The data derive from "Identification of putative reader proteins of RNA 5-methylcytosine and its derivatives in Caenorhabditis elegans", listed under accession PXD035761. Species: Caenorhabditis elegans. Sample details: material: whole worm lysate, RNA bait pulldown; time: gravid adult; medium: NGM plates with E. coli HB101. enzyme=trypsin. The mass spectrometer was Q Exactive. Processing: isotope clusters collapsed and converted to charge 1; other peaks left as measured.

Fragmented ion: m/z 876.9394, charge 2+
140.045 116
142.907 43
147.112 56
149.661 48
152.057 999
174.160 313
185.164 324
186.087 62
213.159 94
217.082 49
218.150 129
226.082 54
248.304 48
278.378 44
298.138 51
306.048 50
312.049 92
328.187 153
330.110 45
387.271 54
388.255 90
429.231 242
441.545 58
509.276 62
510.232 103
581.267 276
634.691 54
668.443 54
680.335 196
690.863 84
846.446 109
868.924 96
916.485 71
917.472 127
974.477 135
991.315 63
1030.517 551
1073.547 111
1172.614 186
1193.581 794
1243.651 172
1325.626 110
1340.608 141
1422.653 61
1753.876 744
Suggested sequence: N(deam)GVTHAVVDNDLEGIAK
Confidence: fairly confident, 95%
Competing matches: n/a
Mods: deamidation on N1
Elemental formula: C74H121N21O28
Mass error: -2.7 ppm
Intensity explained: 21%
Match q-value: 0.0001
Taxon: Caenorhabditis elegans
Observed mass: 1751.864 Da
Ions assigned: 147.112 y_1; 218.150 y_2; 388.255 y_4; 510.232 b_5; 581.267 b_6; 680.335 b_7; 690.863 y_13++; 974.477 y_9; 1073.547 y_10; 1172.614 y_11; 1243.651 y_12; 1422.653 b_14